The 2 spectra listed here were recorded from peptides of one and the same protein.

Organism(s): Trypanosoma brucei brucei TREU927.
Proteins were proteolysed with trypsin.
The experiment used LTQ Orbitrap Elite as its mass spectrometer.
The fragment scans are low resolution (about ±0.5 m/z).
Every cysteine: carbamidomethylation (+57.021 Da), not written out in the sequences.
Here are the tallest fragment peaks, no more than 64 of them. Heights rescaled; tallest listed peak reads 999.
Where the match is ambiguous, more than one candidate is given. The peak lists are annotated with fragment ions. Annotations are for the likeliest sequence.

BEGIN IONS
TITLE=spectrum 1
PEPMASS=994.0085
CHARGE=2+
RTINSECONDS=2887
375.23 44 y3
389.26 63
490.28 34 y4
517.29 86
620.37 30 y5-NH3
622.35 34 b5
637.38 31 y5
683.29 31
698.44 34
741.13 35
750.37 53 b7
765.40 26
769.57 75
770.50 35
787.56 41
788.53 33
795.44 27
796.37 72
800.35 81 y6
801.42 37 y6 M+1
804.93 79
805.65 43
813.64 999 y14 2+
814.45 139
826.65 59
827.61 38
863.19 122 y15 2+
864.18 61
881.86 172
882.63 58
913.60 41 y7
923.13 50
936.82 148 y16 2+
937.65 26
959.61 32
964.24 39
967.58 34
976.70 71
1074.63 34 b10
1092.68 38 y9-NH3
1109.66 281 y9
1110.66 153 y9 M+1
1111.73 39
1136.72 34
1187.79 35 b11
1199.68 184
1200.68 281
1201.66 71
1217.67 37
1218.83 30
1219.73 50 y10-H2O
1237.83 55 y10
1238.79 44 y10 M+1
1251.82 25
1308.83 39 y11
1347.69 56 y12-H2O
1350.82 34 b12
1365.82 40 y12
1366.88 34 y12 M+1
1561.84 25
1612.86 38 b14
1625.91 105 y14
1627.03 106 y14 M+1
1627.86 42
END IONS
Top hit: DFVPYGAKPVIYFDNNK - probable

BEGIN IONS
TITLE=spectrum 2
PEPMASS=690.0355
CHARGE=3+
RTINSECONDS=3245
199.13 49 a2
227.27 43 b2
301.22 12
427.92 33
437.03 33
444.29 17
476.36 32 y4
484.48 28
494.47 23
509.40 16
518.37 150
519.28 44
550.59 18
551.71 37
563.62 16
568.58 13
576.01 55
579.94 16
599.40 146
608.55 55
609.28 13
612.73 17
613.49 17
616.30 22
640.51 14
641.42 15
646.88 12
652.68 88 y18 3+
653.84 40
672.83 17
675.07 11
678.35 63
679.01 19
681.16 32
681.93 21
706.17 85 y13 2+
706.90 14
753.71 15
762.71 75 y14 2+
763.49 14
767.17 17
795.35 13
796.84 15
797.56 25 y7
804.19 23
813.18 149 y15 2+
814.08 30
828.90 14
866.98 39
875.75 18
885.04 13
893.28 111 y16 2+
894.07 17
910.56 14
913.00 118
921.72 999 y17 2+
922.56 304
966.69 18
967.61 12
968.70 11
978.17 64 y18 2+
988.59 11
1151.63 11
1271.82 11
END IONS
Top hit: LLGCTIDASQVLLAHTPMK - confident

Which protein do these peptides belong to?
Uncharacterized protein (Tb09.211.1880, Q38DW6).

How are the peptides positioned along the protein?
DFVPYGAKPVIYFDNNK (91-107), LLGCTIDASQVLLAHTPMK (224-242).

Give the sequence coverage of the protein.
7% of the sequence (36 out of 529 residues).